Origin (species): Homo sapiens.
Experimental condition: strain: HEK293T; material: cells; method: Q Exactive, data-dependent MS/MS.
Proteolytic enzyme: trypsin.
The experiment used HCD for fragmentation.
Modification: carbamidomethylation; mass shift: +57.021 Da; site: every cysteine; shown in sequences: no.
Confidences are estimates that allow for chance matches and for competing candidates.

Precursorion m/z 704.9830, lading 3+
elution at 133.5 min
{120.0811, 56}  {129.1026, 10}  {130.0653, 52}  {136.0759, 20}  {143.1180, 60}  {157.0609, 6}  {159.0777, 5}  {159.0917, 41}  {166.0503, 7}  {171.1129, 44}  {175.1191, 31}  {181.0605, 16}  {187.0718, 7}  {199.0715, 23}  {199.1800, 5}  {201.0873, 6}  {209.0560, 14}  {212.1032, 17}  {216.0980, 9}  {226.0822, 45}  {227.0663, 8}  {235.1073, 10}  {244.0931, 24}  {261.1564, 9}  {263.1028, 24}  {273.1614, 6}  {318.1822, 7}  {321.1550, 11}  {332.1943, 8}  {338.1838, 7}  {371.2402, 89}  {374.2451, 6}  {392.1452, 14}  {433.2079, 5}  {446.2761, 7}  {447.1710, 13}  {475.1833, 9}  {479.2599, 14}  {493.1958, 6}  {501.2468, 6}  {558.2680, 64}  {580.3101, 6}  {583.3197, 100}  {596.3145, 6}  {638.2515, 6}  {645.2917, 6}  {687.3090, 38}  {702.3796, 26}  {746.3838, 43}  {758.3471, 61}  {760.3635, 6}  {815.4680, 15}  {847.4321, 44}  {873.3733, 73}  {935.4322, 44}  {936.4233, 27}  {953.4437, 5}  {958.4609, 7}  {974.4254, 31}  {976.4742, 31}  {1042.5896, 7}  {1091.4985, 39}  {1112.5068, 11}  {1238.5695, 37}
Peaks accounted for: 175.1191 -> y1, 338.1838 -> y2, 501.2468 -> y3, 558.2680 -> y4, 687.3090 -> y5, 758.3471 -> y6, 873.3733 -> y7, 974.4254 -> y8, 935.4322 -> y15 2+, 244.0931 -> b2, 953.4437 -> b8, 321.1550 -> y2-NH3, 226.0822 -> b2-H2O, 227.0663 -> b2-NH3, 936.4233 -> b8-NH3, 216.0980 -> a2, 596.3145 -> int PNLRD, 136.0759 -> Y immonium, 159.0917 -> W immonium
Candidates:
1. ENPNLRDNWTDAEGYYR | 0.99
PTMs: none | Bonds covered: 10 of 16 | Protein: Serine/threonine-protein kinase PRP4 homolog (PRP4K, Q13523) | Protein positions: 660-676 | Order not fixed by the main ion series: E1-N2, P3-N8